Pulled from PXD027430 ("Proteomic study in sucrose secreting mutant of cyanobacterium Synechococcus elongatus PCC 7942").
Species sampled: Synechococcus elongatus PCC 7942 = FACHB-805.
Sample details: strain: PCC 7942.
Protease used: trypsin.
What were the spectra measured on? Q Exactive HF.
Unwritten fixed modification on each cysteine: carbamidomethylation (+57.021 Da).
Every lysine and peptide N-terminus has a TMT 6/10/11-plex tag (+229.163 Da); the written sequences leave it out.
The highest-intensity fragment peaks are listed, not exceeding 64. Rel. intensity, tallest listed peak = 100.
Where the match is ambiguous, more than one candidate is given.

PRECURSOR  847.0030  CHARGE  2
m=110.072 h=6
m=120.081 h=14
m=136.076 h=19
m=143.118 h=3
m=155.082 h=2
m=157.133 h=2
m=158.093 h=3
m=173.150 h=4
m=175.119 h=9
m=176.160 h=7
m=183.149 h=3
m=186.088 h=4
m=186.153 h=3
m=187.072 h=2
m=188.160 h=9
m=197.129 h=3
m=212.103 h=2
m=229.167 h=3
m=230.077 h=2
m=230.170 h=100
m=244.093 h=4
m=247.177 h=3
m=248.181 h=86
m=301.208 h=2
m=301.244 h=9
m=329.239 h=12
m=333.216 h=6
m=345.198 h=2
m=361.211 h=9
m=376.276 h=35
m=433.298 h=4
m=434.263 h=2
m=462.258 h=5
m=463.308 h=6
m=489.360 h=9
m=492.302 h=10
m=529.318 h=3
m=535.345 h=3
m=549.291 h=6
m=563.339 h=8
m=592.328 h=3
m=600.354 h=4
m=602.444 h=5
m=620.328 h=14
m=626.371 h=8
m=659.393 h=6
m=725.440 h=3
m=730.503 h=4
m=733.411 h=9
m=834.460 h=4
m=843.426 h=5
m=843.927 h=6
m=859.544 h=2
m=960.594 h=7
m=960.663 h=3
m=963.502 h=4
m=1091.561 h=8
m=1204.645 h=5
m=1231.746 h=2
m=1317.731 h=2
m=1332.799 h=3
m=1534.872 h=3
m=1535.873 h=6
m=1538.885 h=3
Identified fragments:
m/z 376.276: y1 +K
m/z 489.360: y2 +L
m/z 602.444: y3 +L
m/z 730.503: y4 +Q
m/z 859.544: y5 +E
m/z 960.594: y6 +T
m/z 1231.746: y9 +SAI
m/z 1332.799: y10 +T
m/z 361.211: b1 +M
m/z 462.258: b2 +T
m/z 549.291: b3 +S
m/z 620.328: b4 +A
m/z 733.411: b5 +I
m/z 834.460: b6 +T
m/z 963.502: b7 +E
m/z 1091.561: b8 +Q
m/z 1204.645: b9 +L
m/z 1317.731: b10 +L
m/z 333.216: a1
m/z 434.263: a2
m/z 592.328: a4
m/z 230.170: cleaved tag
Matches:
1. MTSAITEQLLK (prob. 99%)
PTMs: only the fixed ones
Theoretical neutral mass: 1691.9897 Da
Share of listed intensity explained: 45%
Cleavages seen: 10 of 10
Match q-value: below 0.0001
Species: Synechococcus elongatus